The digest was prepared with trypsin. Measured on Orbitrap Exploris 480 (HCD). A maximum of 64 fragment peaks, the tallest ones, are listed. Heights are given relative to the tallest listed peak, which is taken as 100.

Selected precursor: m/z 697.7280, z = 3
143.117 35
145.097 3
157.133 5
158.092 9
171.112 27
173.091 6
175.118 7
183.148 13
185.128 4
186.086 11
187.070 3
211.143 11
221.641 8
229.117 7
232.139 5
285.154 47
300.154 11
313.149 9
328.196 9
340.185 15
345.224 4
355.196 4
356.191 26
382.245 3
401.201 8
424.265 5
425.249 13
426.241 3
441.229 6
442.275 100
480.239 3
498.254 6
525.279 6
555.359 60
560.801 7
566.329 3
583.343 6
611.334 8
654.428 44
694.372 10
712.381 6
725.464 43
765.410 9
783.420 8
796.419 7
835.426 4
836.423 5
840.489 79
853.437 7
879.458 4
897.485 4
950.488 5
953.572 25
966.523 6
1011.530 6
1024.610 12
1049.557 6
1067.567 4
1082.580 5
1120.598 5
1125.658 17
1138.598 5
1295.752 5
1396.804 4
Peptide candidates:
* AVNAPLETGITAIDAVLPIGR (confidence 0.99)
PTMs: none | Calculated monoisotopic mass: 2090.1736 Da | Backbone bonds with an ion: 18 of 20 | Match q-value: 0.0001 | Observed mass: 2090.162 Da
Annotation: 442.28 is y(4)+; 840.49 is y(8)+; 555.36 is y(5)+; 285.15 is b(3)+; 654.43 is y(6)+; 725.46 is y(7)+; 143.12 is a(2)+; 171.11 is b(2)+; 356.19 is b(4)+; 953.57 is y(9)+; 1125.66 is y(11)+; 340.19 is internal PLE; 425.25 is y(4)-NH3+; 183.15 is internal PL-CO; 1024.61 is y(10)+; 211.14 is internal PL; 186.09 is internal NA; 300.15 is internal AID; 328.20 is y(3)-NH3+; 158.09 is y(1)-NH3+; 401.20 is internal LETG; 611.33 is internal PLETGI; 221.64 is y(4)++; 796.42 is b(8)+; 175.12 is y(1)+; 853.44 is b(9)+; 229.12 is internal ID; 173.09 is internal TA; 966.52 is b(10)+; 498.25 is internal PLETG; 1049.56 is b(11)-H2O+; 441.23 is internal PLET; 1120.60 is b(12)-H2O+; 1295.75 is y(13)+; 424.27 is y(4)-H2O+; 1138.60 is b(12)+; 232.14 is y(2)+; 157.13 is internal AI-CO; 1067.57 is b(11)+; 185.13 is internal AI; 1396.80 is y(14)+; 835.43 is b(9)-H2O+; 345.22 is y(3)+; 566.33 is b(6)+; 145.10 is internal TA-CO; 187.07 is internal DA